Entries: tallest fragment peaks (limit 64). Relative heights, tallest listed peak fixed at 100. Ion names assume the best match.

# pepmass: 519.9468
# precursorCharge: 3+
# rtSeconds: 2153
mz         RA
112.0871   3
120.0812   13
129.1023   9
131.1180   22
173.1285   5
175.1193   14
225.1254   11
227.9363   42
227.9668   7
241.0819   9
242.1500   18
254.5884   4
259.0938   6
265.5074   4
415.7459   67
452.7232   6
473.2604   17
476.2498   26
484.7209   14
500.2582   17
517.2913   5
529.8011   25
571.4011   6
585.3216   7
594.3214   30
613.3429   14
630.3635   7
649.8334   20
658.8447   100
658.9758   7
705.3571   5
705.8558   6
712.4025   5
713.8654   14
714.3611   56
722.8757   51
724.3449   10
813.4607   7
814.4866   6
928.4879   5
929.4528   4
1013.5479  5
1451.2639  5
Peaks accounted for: y1+ = 175.12 | y5+ = 630.36 | y7++ = 415.75 | y8++ = 473.26 | y9++ = 529.80 | y10++ = 594.32 | y11++ = 658.84 | y12++ = 722.88 | b2+ = 242.15 | y4-NH3+ = 500.26 | y5-NH3+ = 613.34 | y7-NH3+ = 813.46 | y8-NH3+ = 928.49 | y10-H2O++ = 585.32 | y11-H2O++ = 649.83 | y12-H2O++ = 713.87 | y12-NH3++ = 714.36 | b2-NH3+ = 225.13 | internal EE-H2O = 241.08 | internal EE = 259.09 | imm. R-NH3 = 112.09
Suggested sequence: IQEELDTVIGRER
Estimated probability: 0.99
Theoretical neutral mass: 1556.8158 Da
Precursor mass error: +1.8 ppm
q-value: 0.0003
Precursor neutral mass: 1556.819 Da

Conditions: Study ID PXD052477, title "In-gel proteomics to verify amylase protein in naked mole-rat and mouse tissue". Organisms in this study: Mus musculus and Heterocephalus glaber. Proteolytic enzyme: trypsin. Run on Orbitrap Exploris 480, fragmented with HCD.